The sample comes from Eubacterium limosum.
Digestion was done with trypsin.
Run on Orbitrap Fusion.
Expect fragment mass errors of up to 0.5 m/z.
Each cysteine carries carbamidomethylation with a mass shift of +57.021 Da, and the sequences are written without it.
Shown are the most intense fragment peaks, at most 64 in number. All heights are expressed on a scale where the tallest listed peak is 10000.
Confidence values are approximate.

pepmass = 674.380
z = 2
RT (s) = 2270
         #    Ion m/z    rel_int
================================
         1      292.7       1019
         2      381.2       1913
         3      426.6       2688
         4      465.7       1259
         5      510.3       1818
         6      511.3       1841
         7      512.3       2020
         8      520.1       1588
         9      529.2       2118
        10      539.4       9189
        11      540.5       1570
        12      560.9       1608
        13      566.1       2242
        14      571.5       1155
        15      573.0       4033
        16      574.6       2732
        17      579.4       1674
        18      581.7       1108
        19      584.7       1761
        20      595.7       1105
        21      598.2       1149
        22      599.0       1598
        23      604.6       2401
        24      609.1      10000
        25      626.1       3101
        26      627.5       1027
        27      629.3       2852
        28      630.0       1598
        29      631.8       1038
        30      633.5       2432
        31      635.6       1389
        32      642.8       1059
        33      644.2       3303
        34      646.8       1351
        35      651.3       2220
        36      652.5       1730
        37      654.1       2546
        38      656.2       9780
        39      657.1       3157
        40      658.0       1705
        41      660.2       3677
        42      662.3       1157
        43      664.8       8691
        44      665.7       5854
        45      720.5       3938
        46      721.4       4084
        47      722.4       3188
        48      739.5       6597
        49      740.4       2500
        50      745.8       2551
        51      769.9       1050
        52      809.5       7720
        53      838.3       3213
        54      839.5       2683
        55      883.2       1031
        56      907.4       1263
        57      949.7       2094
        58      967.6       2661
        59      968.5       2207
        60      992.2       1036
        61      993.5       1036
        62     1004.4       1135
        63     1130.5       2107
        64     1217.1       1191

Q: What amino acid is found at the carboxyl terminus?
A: A, that is, alanine.

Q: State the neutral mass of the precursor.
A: 1346.745 Da, the result of (m/z minus 1.00728) times 2.

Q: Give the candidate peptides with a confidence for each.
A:
1) VAALALSIVEYQA | very high

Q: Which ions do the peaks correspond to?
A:
* 381.2 = y3 +YQA
* 510.3 = y4 +E
* 609.1 = y5 +V
* 722.4 = y6 +I
* 809.5 = y7 +S
* 539.4 = b6
* 739.5 = b8 +SI
* 967.6 = b10 +VE
* 1130.5 = b11 +Y
* 949.7 = b10-H2O
* 540.5 = b6 isotope
* 740.4 = b8 isotope

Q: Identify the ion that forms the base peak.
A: The m/z 609.1 peak is y5, meaning the last 5 residues (VEYQA), charge 1+.